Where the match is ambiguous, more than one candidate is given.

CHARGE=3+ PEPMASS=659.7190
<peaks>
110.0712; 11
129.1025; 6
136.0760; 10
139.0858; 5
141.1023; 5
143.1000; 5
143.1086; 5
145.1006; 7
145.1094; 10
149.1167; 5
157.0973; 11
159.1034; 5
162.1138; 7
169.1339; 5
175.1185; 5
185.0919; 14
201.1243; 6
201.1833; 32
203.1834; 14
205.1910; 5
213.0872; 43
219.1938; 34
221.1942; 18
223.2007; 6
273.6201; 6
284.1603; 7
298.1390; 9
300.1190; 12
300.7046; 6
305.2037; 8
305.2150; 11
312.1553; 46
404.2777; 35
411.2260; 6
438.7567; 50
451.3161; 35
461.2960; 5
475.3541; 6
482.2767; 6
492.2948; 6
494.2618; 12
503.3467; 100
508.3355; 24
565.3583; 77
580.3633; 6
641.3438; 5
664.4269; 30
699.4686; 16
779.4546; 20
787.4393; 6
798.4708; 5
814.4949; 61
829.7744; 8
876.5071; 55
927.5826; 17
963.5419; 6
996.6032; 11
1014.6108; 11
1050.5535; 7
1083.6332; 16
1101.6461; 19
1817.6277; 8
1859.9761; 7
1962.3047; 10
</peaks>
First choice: [+304.2054]-VVPVDLSSPDVGGK[+304.2054]
Confidence: almost certain
Runners-up: none in contention
Modifications: an iTRAQ 8-plex tag on the N-terminus and an iTRAQ 8-plex tag on K14; Molecular formula: C74[13C]14H149N21[15N]2O27; Theoretical neutral mass: 1976.1404 Da; Error: -2.6 ppm; Intensity explained: 71%; Bond coverage: 12 of 13; Measured neutral mass: 1976.135 Da; Order not fixed by the main ion series: P3-V4
Explained peaks: 503.35 -> b2, 565.36 -> y3, 814.49 -> b5, 876.51 -> y6, 438.76 -> y6^2, 312.16 -> int PVD, 213.09 -> int PD, 451.32 -> y1, 404.28 -> b1, 664.43 -> y4, 508.34 -> y2, 779.45 -> y5, 1101.65 -> b8, 927.58 -> b6, 699.47 -> b4, 1083.63 -> b8-18, 185.09 -> int SP, 300.12 -> int SPD, 996.60 -> b7-18, 1014.61 -> b7, 305.22 -> cleaved tag, 157.10 -> int VG, 963.54 -> y7, 475.35 -> a2, 129.10 -> int VG-28, 482.28 -> y7^2, 787.44 -> y13^2, 411.23 -> int VPVD, 201.12 -> int LS

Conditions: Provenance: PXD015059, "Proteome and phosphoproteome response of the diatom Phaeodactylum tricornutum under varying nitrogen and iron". This sample is of Phaeodactylum tricornutum origin. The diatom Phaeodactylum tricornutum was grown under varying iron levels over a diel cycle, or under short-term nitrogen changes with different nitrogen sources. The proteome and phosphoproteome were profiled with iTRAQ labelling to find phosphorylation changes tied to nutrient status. Sample conditions: material: cells; fraction: fraction 2. Spectra from LTQ Orbitrap Velos.